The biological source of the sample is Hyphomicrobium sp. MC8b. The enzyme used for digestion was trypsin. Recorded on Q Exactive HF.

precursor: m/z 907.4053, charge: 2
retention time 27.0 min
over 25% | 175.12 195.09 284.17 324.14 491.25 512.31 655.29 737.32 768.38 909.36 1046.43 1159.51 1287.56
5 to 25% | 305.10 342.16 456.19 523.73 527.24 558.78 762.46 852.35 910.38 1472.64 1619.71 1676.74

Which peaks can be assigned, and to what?
y1 175.12, y4 491.25, y6 737.32, y7 852.35, y8 909.36, y9 1046.43, y9(2+) 523.73, y10 1159.51, y12 1287.56, y14 1472.64, y15 1619.71, y16 1676.74, b2 195.09, b3 342.16, b4 456.19, b5 527.24, b7 655.29, b8 768.38, b3-H2O 324.14

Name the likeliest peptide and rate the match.
  HGFNAGALHGDMDQTSR (confidence 99%)